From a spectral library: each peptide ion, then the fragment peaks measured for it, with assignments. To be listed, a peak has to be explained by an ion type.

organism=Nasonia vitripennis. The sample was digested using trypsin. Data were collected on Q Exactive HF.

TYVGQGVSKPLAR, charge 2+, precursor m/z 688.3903
101.072 | 8% (immonium Q)
129.102 | 52% (int VG-CO)
136.076 | 10% (immonium Y)
157.097 | 28% (int VG)
175.118 | 21% (y1)
237.123 | 87% (a2)
265.118 | 100% (b2)
285.157 | 12% (int VGQ)
364.185 | 14% (b3)
414.261 | 7% (y8^2+)
421.211 | 4% (b4)
456.292 | 37% (y4)
469.782 | 8% (y9-NH3^2+)
478.288 | 8% (y9^2+)
506.798 | 49% (y10^2+)
556.331 | 70% (y11^2+)
584.392 | 12% (y5)
606.279 | 4% (b6)
637.868 | 10% (y12^2+)
671.423 | 48% (y6)
770.489 | 15% (y7)
827.509 | 70% (y8)
955.570 | 17% (y9)
995.568 | 9% (y10-NH3)
1012.587 | 83% (y10)
1111.659 | 36% (y11)
ID confidence: almost certain, 99%

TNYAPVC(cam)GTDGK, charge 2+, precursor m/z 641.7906
129.102 | 16% (y1-H2O)
130.086 | 1% (y1-NH3)
136.075 | 13% (immonium Y)
147.113 | 3% (y1)
159.076 | 2% (int GT)
169.097 | 1% (int AP)
169.133 | 6% (int PV-CO)
188.103 | 3% (a2)
197.128 | 4% (int PV)
198.087 | 2% (b2-H2O)
199.072 | 7% (b2-NH3)
204.134 | 5% (y2)
207.112 | 4% (int YA-CO)
216.098 | 83% (b2)
235.107 | 2% (int YA)
250.118 | 2% (int NY-CO)
278.113 | 5% (int NY)
319.161 | 3% (y3)
349.151 | 2% (int NYA)
351.167 | 1% (a3)
357.158 | 4% (int PVC(cam))
361.150 | 2% (b3-H2O)
362.134 | 5% (b3-NH3)
379.160 | 41% (b3)
417.193 | 14% (y8^2+)
422.204 | 2% (a4)
432.186 | 3% (b4-H2O)
433.166 | 3% (b4-NH3)
434.134 | 4% (int C(cam)GTD)
450.199 | 6% (b4)
452.710 | 1% (y9^2+)
477.230 | 11% (y5)
619.248 | 3% (y6-H2O)
630.257 | 11% (int PVC(cam)GTD)
637.260 | 21% (y6)
736.325 | 5% (y7)
815.366 | 7% (y8-H2O)
833.381 | 100% (y8)
886.402 | 1% (y9-H2O)
904.418 | 32% (y9)
1067.479 | 21% (y10)
ID confidence: almost certain, 99%